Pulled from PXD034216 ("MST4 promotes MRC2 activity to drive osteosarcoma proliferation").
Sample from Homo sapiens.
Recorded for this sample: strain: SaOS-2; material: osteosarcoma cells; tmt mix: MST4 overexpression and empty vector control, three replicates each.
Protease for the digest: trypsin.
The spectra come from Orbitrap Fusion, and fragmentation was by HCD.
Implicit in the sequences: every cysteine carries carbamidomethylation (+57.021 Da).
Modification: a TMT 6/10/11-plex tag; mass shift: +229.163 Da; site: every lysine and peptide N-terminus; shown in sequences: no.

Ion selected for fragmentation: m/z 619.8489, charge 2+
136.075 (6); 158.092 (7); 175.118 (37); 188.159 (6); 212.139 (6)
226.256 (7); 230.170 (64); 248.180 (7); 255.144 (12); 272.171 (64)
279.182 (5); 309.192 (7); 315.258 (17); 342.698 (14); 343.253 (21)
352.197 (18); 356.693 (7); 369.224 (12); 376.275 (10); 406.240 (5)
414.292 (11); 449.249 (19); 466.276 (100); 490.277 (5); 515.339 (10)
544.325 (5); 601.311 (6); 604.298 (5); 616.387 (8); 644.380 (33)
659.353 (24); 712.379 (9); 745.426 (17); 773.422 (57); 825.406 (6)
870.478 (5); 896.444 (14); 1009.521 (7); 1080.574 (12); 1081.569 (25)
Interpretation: LATEEPPPR 0.99
Elemental formula: C52[13C]4H92N13[15N]O17
Calculated mass: 1237.6869 Da
Precursor mass error: -3.0 ppm
Explained intensity: 75%
Cleavages seen: 8 of 8
From protein: CUB domain-containing protein 1 (CDCP1, Q9H5V8)
Position in protein: 788-796
Species: Homo sapiens
Measured neutral mass: 1237.683 Da
Order not shown by the fragments: none
Peak identities:
136.075 (6) = none; 158.092 (7) = y1-NH3; 175.118 (37) = y1; 188.159 (6) = none; 212.139 (6) = none
226.256 (7) = none; 230.170 (64) = cleaved tag; 248.180 (7) = none; 255.144 (12) = y2-NH3; 272.171 (64) = y2
279.182 (5) = none; 309.192 (7) = none; 315.258 (17) = a1; 342.698 (14) = none; 343.253 (21) = b1
352.197 (18) = y3-NH3; 356.693 (7) = none; 369.224 (12) = y3; 376.275 (10) = none; 406.240 (5) = none
414.292 (11) = b2; 449.249 (19) = y4-NH3; 466.276 (100) = y4; 490.277 (5) = none; 515.339 (10) = b3
544.325 (5) = none; 601.311 (6) = none; 604.298 (5) = none; 616.387 (8) = a4; 644.380 (33) = b4
659.353 (24) = none; 712.379 (9) = none; 745.426 (17) = a5; 773.422 (57) = b5; 825.406 (6) = y7
870.478 (5) = b6; 896.444 (14) = y8; 1009.521 (7) = none; 1080.574 (12) = none; 1081.569 (25) = none